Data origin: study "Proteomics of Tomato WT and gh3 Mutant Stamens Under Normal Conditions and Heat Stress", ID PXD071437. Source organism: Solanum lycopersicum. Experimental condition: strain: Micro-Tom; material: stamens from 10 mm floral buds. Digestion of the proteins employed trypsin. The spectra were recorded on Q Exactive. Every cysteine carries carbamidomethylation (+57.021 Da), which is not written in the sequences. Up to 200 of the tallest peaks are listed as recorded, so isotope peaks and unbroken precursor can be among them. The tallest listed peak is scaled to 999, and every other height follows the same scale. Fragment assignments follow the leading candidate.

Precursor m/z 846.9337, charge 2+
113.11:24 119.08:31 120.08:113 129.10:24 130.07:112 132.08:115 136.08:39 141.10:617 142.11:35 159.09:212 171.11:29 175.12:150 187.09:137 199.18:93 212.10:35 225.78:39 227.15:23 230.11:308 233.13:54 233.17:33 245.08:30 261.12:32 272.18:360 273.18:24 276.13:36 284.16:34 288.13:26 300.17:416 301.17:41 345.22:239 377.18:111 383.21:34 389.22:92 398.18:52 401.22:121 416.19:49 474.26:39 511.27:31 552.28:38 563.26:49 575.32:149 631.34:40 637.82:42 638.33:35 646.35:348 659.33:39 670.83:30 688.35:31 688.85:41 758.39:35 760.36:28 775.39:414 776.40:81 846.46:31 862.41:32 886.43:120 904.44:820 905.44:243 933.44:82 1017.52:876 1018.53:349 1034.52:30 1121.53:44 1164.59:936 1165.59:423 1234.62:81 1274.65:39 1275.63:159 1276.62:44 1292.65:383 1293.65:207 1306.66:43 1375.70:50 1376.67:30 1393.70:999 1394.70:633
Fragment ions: 120.08 is imm F, 159.09 is imm W, 171.11 is int GL, 175.12 is y1, 212.10 is int TQ-H2O, 230.11 is int TQ, 272.18 is a2, 273.18 is a2 isotope, 276.13 is int QF, 288.13 is int WT, 300.17 is b2, 301.17 is b2 isotope, 345.22 is y3, 377.18 is int TQF, 383.21 is b3-H2O, 389.22 is int QFL, 398.18 is int WTQ-H2O, 401.22 is b3, 416.19 is int WTQ, 474.26 is y4, 511.27 is b4-H2O, 563.26 is int WTQF, 575.32 is y5, 637.82 is y11-H2O 2+, 646.35 is y6, 659.33 is b5-NH3, 688.35 is y12-H2O 2+, 688.85 is y12-H2O 2+ isotope, 775.39 is y7, 776.40 is y7 isotope, 886.43 is y8-H2O, 904.44 is y8, 905.44 is y8 isotope, 1017.52 is y9, 1018.53 is y9 isotope, 1164.59 is y10, 1165.59 is y10 isotope, 1275.63 is y11-NH3, 1276.62 is y11-NH3 isotope, 1292.65 is y11, 1293.65 is y11 isotope, 1376.67 is y12-NH3, 1393.70 is y12, 1394.70 is y12 isotope
Peptide candidates:
- IWTQFLEEATEGLR (prob. 99%)
Mods: none
Chemical formula: C77H117N19O24
Precursor error: +0.6 ppm
Bond coverage: 11 of 13
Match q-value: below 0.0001
From protein: Aminopeptidase (LOC101250430, A0A3Q7HMJ3)
Taxon: Solanum lycopersicum
Measured neutral mass: 1691.853 Da
Order not shown by the fragments: I1-W2, G12-L13